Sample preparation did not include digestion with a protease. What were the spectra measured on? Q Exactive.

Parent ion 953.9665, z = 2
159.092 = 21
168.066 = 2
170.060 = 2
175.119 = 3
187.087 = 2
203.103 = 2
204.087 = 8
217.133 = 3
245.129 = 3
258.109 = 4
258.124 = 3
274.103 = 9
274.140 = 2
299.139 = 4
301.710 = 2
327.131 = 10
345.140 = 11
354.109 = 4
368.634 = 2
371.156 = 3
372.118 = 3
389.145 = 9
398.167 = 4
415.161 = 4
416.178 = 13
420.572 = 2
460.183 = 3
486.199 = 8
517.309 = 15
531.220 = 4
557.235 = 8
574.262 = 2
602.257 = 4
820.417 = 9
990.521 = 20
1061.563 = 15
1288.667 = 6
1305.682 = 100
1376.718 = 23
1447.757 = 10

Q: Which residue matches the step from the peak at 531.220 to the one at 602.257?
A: The two peaks differ by 71.037; this matches alanine (A), residue mass 71.037.

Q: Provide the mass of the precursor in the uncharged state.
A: Applying (m/z − 1.00728) × 2 yields 1905.918 Da.

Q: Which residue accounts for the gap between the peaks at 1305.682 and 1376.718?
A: The residue matching the gap of 71.036 is alanine (A), residue mass 71.037.

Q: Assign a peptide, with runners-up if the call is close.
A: WSDAAAPFAGLSTDQTLR, probability 99%

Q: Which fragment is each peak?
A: y12 at 1305.682; y13 at 1376.718; immonium W at 159.092; y9 at 990.521; y10 at 1061.563; y4 at 517.309; internal TDQ at 345.140; internal TDQ-H2O at 327.131; y14 at 1447.757; b3 at 389.145; y7 at 820.417; internal SDA at 274.103; internal DAA at 258.109; b6 at 602.257; b5 at 531.220; internal PF-CO at 217.133; internal PF at 245.129; y1 at 175.119; b4 at 460.183; a6 at 574.262